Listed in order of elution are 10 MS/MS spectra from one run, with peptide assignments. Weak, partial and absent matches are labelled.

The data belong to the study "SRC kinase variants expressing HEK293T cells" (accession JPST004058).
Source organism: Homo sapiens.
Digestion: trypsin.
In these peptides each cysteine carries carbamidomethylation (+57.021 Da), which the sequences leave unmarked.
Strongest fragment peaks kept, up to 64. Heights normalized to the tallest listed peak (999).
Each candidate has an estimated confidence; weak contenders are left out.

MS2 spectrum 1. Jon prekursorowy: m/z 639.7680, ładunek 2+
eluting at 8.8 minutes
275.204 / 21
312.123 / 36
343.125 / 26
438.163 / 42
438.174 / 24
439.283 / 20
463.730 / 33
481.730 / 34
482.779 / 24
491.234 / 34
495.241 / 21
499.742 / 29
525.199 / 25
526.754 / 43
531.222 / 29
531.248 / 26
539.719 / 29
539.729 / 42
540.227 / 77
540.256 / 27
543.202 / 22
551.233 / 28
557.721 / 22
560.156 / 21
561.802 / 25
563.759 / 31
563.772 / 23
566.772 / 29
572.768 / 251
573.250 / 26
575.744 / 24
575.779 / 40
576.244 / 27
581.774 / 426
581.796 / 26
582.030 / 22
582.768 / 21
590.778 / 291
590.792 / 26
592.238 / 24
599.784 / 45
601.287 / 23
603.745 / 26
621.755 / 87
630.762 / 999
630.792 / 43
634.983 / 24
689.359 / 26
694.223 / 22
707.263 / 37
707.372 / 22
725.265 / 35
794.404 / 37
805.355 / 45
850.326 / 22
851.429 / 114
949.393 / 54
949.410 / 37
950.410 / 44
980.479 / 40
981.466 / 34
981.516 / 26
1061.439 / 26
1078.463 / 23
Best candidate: EAEGSS[Phospho]AEYKK (very strong, 98%)
PTMs: phosphorylation on S6 | Precursor mass error: +2.9 ppm | Order taken from the database: E1-A2, G4-S5, S6-K11
What each peak is: y6 (805.355), y8 (949.410), y9 (1078.463), y9^2 (539.729), y6-98 (707.372), y7-98 (794.404), y8-98 (851.429), y9-98 (980.479), y9-17^2 (531.222), b3-18 (312.123), parent-98^2 (590.778), parent-18^2 (630.762), y8 iso1 (950.410)

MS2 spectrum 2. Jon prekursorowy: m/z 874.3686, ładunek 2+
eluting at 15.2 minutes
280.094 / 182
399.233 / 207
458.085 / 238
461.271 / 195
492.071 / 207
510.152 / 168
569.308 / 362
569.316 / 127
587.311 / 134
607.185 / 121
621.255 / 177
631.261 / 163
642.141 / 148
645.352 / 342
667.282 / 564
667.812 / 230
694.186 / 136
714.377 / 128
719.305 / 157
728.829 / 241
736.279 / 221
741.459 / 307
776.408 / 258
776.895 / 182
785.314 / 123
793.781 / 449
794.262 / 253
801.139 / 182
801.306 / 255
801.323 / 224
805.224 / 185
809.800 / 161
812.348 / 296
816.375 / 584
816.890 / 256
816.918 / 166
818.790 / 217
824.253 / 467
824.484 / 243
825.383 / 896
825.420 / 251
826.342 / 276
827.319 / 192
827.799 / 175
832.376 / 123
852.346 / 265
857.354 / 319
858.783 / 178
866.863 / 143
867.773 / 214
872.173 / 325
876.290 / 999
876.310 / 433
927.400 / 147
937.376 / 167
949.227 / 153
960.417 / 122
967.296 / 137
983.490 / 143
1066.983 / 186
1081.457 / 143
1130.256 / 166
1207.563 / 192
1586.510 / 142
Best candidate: LREST[Phospho]PGDS[Phospho]PSTVNK (moderate, 70%); else LRES[Phospho]TPGDS[Phospho]PSTVNK (very weak, 25%)
Localization is not certain.
What each peak is under the best match: y4 (461.271), y6 (645.352), y7 (812.348), y8 (927.400), y10 (1081.457), b3 (399.233), b5 (667.282), b14^2 (801.323), y7-98 (714.377), y10-98 (983.490), b5-98 (569.308), parent-98^2 (825.383)

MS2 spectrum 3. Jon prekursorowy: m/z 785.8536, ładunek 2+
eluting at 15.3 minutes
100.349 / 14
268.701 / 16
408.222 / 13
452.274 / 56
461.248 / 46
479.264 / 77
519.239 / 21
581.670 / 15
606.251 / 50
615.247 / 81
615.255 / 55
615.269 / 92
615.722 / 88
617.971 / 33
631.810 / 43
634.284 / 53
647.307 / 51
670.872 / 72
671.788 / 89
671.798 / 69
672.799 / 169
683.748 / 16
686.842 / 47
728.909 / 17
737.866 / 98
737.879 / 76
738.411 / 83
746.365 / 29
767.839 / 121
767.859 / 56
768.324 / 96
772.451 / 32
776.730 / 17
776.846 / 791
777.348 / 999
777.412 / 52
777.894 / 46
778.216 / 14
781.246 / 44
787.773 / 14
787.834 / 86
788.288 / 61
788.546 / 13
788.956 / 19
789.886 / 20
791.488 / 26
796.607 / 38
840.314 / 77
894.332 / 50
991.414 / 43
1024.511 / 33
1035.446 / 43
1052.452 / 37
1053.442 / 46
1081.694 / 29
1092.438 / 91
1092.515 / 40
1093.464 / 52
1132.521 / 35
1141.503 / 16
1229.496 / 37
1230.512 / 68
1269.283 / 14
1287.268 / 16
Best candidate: EVLHTTY[Phospho]QSQER (strong, 90%)
PTMs: phosphorylation on Y7 | Precursor mass error: +6.5 ppm | Order taken from the database: E1-V2, T5-Y7, S9-Q10, E11-R12
What each peak is: y5 (647.307), y8 (1092.438), y9 (1229.496), y9^2 (615.255), y10^2 (671.798), b4 (479.264), b8 (1052.452), b10^2 (634.284), y9-18^2 (606.251), b4-18 (461.248), parent-18^2 (776.846), parent-17^2 (777.348)

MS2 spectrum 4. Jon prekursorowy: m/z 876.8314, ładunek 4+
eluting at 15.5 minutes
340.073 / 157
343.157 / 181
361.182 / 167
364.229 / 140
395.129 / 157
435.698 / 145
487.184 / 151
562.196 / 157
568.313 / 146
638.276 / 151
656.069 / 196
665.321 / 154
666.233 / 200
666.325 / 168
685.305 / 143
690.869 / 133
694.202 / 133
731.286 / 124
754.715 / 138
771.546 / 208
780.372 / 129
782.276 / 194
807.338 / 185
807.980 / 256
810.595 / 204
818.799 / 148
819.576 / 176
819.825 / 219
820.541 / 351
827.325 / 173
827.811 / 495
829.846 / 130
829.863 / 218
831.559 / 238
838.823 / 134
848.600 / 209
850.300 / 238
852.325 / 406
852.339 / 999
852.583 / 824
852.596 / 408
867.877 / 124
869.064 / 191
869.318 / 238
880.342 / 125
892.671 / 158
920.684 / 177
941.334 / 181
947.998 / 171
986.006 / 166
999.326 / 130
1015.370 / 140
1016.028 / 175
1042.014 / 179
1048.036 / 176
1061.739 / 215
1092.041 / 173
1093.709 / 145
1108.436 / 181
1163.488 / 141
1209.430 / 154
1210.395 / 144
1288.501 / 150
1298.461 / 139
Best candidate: LIHGEDS[Phospho]DSEGEEEGRGSSGCS[Phospho]EAGGAGHEEGR (very weak, 10%); else LIHGEDS[Phospho]DS[Phospho]EGEEEGRGSSGCSEAGGAGHEEGR (very weak, 10%); else LIHGEDS[Phospho]DSEGEEEGRGSS[Phospho]GCSEAGGAGHEEGR (very weak, 10%); else LIHGEDS[Phospho]DSEGEEEGRGS[Phospho]SGCSEAGGAGHEEGR (very weak, 10%)
Localization is not certain.
What each peak is under the best match: y3 (361.182), y17^3 (562.196), b3 (364.229), b6 (665.321), b12-18^2 (666.233), b22-18^2 (1209.430), parent-98^4 (852.339), parent-98^4 iso1 (852.583), parent-98^4 iso1 (852.596)

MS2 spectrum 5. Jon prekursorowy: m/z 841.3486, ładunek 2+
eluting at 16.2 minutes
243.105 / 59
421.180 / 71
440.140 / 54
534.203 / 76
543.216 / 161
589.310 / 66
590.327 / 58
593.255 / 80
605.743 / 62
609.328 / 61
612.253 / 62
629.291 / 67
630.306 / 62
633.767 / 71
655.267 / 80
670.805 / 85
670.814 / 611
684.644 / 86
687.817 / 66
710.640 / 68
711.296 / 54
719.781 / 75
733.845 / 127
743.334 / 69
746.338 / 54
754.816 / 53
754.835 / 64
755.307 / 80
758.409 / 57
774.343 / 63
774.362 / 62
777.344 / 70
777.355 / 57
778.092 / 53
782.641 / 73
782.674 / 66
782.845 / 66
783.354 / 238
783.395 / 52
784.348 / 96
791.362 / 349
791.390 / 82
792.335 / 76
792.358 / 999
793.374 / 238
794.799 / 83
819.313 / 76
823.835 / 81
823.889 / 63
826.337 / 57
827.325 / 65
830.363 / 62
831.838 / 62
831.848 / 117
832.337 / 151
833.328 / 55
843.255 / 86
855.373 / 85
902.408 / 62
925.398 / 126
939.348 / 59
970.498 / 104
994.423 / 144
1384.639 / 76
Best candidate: SSS[Phospho]PRGEASSLNGESH (moderate, 75%); else S[Phospho]SSPRGEASSLNGESH (very weak, 15%)
Localization is not certain.
What each peak is under the best match: y2 (243.105), y5 (543.216), y7 (743.334), y8 (830.363), y13^2 (670.814), b9 (939.348), b14-18^2 (711.296), parent-98^2 (792.358), parent-18^2 (832.337)

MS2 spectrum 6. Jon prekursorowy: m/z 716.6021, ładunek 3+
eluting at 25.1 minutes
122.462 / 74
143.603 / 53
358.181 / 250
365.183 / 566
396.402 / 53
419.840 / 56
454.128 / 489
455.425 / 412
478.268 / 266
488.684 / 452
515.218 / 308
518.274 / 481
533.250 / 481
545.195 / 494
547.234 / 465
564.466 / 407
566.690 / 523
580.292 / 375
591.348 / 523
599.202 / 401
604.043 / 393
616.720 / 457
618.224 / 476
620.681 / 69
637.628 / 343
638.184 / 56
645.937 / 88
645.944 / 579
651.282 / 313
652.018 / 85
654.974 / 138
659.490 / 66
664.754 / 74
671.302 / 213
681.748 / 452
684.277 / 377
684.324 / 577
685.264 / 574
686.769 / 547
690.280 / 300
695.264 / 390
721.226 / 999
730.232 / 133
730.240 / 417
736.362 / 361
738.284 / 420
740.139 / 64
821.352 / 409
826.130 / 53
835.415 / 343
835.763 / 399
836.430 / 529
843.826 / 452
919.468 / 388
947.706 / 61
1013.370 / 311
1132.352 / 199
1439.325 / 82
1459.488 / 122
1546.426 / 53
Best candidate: NDREY[Phospho]DSGDT[Phospho]DEIIAM[Oxidation]K (weak, 50%); else NDREY[Phospho]DS[Phospho]GDTDEIIAM[Oxidation]K (very weak, 20%); else NDREYDS[Phospho]GDT[Phospho]DEIIAM[Oxidation]K (very weak, 20%)
Localization is not certain.
What each peak is under the best match: y3 (365.183), y4 (478.268), y5 (591.348), y7 (835.415), b4 (515.218), b9 (1132.352), b13^2 (835.763), y12-18^2 (686.769), b12-98^2 (730.240), a3 (358.181), parent-64^3 (695.264)

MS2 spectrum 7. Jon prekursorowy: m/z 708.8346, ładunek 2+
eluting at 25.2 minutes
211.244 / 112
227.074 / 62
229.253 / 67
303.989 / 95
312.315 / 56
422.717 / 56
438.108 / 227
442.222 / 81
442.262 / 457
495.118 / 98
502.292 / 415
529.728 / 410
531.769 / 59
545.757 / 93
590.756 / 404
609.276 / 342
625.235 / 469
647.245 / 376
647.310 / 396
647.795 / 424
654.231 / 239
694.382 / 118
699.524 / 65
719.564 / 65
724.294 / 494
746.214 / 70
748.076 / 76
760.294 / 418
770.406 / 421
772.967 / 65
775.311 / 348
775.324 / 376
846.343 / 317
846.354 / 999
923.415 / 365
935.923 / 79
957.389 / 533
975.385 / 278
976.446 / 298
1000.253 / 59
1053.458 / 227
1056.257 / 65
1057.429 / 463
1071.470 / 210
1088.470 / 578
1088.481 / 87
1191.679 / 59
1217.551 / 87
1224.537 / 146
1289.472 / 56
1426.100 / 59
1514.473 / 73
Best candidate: SLQLEAQTY[Phospho]QR (very strong, 99%)
PTMs: phosphorylation on Y9 | Precursor mass error: +7.1 ppm | Order taken from the database: S1-Q3, T8-R11
What each peak is: y4 (647.245), y5 (775.311), y6 (846.354), y7 (975.385), y8 (1088.481), b4 (442.262), b7 (770.406), y7-18 (957.389), y8-17 (1071.470), b10-18 (1224.537)

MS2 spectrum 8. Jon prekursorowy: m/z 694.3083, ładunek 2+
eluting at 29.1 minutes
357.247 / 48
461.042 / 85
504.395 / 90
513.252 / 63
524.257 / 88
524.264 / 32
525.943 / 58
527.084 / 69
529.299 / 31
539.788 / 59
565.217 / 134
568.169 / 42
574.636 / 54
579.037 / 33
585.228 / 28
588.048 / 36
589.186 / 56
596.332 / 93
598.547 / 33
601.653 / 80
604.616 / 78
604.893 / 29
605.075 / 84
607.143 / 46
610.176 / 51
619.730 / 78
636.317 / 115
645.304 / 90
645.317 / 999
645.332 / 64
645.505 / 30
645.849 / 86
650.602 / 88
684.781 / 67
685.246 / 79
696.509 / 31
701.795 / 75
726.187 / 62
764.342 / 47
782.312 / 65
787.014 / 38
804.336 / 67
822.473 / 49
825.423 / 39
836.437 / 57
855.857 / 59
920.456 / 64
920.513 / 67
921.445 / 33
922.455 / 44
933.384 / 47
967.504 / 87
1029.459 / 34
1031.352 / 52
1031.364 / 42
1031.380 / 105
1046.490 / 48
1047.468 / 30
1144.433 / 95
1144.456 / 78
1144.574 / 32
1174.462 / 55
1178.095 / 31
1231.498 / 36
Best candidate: RGSS[Phospho]PGS[Phospho]LEIPK (moderate, 70%); else RGS[Phospho]SPGS[Phospho]LEIPK (very weak, 25%)
Localization is not certain.
What each peak is under the best match: y3 (357.247), y8 (920.456), y10 (1174.462), y11 (1231.498), b5 (565.217), b9 (1031.364), b10 (1144.433), y8-98 (822.473), b6-98 (524.257), b8-98 (804.336), b9-98 (933.384), parent-98^2 (645.317)

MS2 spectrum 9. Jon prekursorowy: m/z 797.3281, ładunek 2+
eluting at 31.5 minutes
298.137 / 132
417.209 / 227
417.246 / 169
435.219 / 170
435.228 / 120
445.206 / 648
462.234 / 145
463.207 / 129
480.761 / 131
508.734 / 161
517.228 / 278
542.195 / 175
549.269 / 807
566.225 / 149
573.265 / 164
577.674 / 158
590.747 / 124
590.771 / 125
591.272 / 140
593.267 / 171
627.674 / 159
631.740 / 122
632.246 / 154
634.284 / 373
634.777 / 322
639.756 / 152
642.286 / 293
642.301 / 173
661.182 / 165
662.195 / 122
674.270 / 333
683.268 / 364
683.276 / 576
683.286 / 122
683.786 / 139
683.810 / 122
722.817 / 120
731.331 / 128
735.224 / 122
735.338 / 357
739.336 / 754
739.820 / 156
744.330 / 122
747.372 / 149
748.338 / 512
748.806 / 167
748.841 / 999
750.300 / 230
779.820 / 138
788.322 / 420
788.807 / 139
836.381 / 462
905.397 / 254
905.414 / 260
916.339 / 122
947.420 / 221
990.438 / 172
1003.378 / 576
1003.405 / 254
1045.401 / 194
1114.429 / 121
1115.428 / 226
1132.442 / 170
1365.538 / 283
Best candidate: EVSFQS[Phospho]TGESEWK (very strong, 98%)
PTMs: phosphorylation on S6 | Precursor mass error: +1.3 ppm | Order taken from the database: E1-V2, E11-K13
What each peak is: y3 (462.234), y4 (549.269), y6 (735.338), y7 (836.381), y8 (1003.378), y9^2 (566.225), y10^2 (639.756), y11 (1365.538), y11^2 (683.268), b5 (591.272), b8 (916.339), b9 (1045.401), b10 (1132.442), y8-98 (905.397), y9-98^2 (517.228), y10-98^2 (590.771), y11-98^2 (634.284), y11-18^2 (674.270), y12-98^2 (683.810), b3-18 (298.137), b4-18 (445.206), b5-18 (573.265), b9-98 (947.420), b10-18 (1114.429), parent-98^2 (748.338), parent-18^2 (788.322), parent-17^2 (788.807)

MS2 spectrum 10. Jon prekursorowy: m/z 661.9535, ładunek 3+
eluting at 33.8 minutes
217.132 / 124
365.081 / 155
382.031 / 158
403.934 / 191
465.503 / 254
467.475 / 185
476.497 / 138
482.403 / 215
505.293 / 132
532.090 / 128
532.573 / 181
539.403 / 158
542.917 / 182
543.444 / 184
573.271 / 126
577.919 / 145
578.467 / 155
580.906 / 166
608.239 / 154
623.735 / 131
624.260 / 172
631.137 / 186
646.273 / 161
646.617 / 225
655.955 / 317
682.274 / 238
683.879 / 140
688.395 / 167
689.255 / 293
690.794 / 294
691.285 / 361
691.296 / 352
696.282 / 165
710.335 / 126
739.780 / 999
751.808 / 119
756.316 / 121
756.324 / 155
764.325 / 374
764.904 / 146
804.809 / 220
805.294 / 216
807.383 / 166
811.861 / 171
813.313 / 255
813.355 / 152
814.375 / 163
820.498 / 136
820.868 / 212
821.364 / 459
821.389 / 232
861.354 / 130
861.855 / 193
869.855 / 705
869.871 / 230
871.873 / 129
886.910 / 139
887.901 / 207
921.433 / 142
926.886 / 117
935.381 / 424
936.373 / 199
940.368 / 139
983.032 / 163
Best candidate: IMLFTNEDNPHGNDS[Phospho]AK at M+1 (strong, 90%)
PTMs: phosphorylation on S15 | Order taken from the database: N6-K17
What each peak is: y12^2 (689.255), y13^2 (739.780), y14^2 (813.313), y15^2 (869.855), y16^2 (935.381), y13-98^2 (690.794), y14-98^2 (764.325), y15-98^2 (820.868), b16-98^2 (869.871), y13-98^2 iso1 (691.296), y15-98^2 iso1 (821.364)